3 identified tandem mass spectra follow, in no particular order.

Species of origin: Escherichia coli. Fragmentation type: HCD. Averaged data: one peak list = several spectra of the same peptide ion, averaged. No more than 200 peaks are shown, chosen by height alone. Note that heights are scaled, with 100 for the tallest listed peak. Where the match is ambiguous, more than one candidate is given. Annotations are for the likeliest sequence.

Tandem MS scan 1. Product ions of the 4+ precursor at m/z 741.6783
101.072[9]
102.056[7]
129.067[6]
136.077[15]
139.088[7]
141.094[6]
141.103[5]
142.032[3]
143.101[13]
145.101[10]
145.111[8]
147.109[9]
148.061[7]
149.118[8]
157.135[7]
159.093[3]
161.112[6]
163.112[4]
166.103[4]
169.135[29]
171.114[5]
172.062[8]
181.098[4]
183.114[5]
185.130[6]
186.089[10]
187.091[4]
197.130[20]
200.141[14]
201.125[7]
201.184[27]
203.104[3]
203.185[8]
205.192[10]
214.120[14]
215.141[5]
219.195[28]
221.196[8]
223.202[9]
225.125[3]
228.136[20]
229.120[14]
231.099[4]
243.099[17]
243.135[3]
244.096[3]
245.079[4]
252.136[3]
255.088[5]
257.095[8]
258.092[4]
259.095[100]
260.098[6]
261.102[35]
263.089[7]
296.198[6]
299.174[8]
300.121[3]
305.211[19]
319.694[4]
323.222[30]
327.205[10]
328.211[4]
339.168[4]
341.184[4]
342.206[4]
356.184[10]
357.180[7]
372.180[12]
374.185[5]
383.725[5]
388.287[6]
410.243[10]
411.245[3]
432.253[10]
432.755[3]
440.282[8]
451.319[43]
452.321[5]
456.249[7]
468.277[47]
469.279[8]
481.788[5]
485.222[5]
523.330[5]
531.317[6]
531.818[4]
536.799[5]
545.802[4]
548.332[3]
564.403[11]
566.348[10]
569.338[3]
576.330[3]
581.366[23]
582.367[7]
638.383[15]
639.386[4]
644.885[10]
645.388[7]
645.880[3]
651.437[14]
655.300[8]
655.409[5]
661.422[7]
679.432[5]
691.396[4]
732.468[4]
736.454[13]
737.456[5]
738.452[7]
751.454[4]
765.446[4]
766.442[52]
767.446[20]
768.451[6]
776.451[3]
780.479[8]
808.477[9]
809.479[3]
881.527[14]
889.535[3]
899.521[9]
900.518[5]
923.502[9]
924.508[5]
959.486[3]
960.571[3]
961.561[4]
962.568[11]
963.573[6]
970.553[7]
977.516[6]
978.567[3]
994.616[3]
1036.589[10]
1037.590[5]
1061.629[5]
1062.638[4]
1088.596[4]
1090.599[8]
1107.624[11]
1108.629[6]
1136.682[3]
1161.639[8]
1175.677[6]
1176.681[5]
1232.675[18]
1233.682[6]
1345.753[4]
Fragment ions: y1 +E (148.061), y2 +D (263.089), y4 +K(+304.21)L (808.477), y5 +D (923.502), y6 +L (1036.589), y7 +A (1107.624), b1 +(+304.21)-Y (468.277), b2 +I (581.366), b3 +G (638.383), b4 +Q (766.442), b6 +PV (962.568), b7 +V (1061.629), b8 +N (1175.677), y2-H2O (245.079), y7-NH3 (1090.599), y7-NH3 2+ (545.802), a1 (440.282), a4 (738.452), internal PVV (296.198), internal IGQ (299.174), internal VNI (327.205), internal ELN-H2O (339.168), internal IVE (342.206), internal ELN (357.180), internal PVVN (410.243), internal NIVE (456.249), internal PVVNI (523.330), internal LDK(+304.21) (661.422), internal ALDK(+304.21) (732.468), internal DK(+304.21)LD (776.451), imm Q (101.072), imm E (102.056), imm Y (136.077), intact tag (305.211), internal VNI iso1 (328.211), internal PVVN iso1 (411.245), b1 iso1 (469.279), b2 iso1 (582.367), b3 iso1 (639.386), b4 iso1 (767.446), b4 iso2 (768.451), y4 iso1 (809.479), y5 iso1 (924.508), b6 iso1 (963.573), y6 iso1 (1037.590), b7 iso1 (1062.638), y7 iso1 (1108.629), b8 iso1 (1176.681)
First choice: (+304.21)-YIGQPVVNIVELNLALDK(+304.21)LDE
Estimated probability: 99%
Monoisotopic mass: 2962.6840 Da
Cleavages seen: 13 of 20
Protein: Potassium-transporting ATPase KdpC subunit (kdpC, P03961)
Protein's organism: Escherichia coli
Order taken from the database: P5-V6, I9-L14, K18-L19

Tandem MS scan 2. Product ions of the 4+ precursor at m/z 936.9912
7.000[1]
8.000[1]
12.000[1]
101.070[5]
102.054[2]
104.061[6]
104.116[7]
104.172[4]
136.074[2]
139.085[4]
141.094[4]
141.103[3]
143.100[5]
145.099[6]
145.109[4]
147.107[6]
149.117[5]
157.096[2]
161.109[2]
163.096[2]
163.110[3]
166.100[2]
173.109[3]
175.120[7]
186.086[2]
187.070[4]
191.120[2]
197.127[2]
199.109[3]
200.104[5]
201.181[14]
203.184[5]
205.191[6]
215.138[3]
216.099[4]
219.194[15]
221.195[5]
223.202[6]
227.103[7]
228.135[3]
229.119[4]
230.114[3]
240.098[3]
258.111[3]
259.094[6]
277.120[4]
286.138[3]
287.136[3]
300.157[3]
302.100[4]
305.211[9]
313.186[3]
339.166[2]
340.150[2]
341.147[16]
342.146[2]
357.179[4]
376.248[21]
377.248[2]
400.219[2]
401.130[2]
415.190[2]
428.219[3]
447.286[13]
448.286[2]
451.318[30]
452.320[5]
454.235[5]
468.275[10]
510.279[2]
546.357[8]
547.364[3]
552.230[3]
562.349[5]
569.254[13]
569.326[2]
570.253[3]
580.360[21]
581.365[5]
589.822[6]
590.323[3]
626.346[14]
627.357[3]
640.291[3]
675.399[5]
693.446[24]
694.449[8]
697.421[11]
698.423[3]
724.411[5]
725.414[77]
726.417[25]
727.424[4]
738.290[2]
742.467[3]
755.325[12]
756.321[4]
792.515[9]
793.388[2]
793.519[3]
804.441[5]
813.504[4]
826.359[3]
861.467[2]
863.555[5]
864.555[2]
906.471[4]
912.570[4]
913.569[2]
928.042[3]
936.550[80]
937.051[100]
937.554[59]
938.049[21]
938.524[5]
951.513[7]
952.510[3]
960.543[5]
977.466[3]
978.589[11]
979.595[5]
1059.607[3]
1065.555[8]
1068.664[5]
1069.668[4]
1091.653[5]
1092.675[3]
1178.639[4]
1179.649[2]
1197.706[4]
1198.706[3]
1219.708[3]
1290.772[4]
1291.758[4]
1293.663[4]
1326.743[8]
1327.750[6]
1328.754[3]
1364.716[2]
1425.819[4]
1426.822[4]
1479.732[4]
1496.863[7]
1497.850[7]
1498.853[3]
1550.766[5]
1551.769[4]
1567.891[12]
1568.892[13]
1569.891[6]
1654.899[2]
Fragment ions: y1 +K(+304.21) (451.318), y2 +E (580.360), y3 +L (693.446), y4 +V (792.515), y5 +A (863.555), y6 +D (978.589), y7 +I (1091.653), y8 +Q (1219.708), y9 +A (1290.772), b1 +(+304.21)-Y (468.275), b2 +T (569.326), b3 +G (626.346), b4 +V (725.414), b6 +PE (951.513), b7 +N (1065.555), b8 +L (1178.639), b9 +D (1293.663), b10 +A (1364.716), b11 +D (1479.732), b12 +A (1550.766), y2-H2O (562.349), a4 (697.421), internal ADA (258.111), internal DAV (286.138), internal TAN (287.136), internal LDA (300.157), internal DAD (302.100), internal LAQ (313.186), internal ENL-H2O (339.166), internal PEN (341.147), internal ENL (357.179), internal ANTL (400.219), internal LDAD (415.190), internal AQID (428.219), internal PENL (454.235), internal PENLD (569.254), internal PENLDA (640.291), imm Q (101.070), imm E (102.054), imm Y (136.074), intact tag (305.211), internal PEN iso1 (342.146), y1 iso1 (452.320), internal PENLD iso1 (570.253), y2 iso1 (581.365), b3 iso1 (627.357), y3 iso1 (694.449), a4 iso1 (698.423), b4 iso1 (726.417), b4 iso2 (727.424), y4 iso1 (793.519), y5 iso1 (864.555), b6 iso1 (952.510), y6 iso1 (979.595), b8 iso1 (1179.649), y9 iso1 (1291.758), b12 iso1 (1551.769)
First choice: (+304.21)-YTGVPENLDADAFEQTANTLAQIDAVLEK(+304.21)
Estimated probability: 99%
Monoisotopic mass: 3743.9355 Da
Cleavages seen: 20 of 28
Protein: RutC family protein YoaB (yoaB, P0AEB7)
Protein's organism: Escherichia coli
Order taken from the database: P5-E6, F13-L20

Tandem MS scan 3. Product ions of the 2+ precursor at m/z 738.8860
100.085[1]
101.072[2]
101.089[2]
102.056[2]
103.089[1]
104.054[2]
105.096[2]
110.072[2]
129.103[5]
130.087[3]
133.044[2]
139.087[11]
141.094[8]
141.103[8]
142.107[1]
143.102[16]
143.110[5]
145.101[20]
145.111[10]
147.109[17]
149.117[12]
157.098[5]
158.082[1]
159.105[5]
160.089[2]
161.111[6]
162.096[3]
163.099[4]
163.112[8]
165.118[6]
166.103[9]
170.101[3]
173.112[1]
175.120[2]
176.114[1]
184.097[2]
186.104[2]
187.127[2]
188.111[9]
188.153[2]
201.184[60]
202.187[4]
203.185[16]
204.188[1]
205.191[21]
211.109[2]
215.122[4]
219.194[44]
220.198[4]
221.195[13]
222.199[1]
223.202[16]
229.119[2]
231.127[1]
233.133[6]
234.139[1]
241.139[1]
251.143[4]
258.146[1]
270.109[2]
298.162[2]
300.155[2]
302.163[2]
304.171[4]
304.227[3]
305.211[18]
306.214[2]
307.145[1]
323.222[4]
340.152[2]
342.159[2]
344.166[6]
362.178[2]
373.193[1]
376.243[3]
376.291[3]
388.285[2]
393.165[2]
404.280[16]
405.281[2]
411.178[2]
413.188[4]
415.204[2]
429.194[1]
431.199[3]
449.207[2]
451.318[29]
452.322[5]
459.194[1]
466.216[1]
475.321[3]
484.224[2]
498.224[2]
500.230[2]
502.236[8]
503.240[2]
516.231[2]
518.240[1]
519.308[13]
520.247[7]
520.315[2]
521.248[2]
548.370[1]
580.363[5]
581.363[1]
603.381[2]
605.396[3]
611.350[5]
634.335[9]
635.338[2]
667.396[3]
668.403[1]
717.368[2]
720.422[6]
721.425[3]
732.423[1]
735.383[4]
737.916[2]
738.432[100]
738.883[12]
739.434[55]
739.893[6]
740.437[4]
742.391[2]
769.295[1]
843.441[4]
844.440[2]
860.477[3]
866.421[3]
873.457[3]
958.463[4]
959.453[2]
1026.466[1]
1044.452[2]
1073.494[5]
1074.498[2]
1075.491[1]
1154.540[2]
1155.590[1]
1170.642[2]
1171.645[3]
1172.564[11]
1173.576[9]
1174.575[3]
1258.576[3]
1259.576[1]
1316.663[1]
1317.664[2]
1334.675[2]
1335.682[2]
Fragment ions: y1 +K(+304.21) (451.318), y2 +C(+57.02) (611.350), y3 +M (742.391), y4 +T (843.441), y5 +D (958.463), y6 +N(+0.98) (1073.494), b1 +(+304.21)-V (404.280), b2 +N(+0.98) (519.308), b3 +D (634.335), b4 +T (735.383), b5 +M (866.421), b4-H2O (717.368), precursor 2+ (738.883), imm M (104.054), imm C(cam) (133.044), intact tag (305.211), intact tag iso1 (306.214), b1 iso1 (405.281), y1 iso1 (452.322), b2 iso1 (520.315), b3 iso1 (635.338), y4 iso1 (844.440), y5 iso1 (959.453), y6 iso1 (1074.498), y6 iso2 (1075.491)
First choice: (+304.21)-VN(+0.98)DTMC(+57.02)K(+304.21)
Estimated probability: 99%
Monoisotopic mass: 1475.7574 Da
Cleavages seen: 6 of 6
Protein: PTS system N-acetylglucosamine-specific EIICBA component (nagE, P09323)
Protein's organism: Escherichia coli
Order taken from the database: none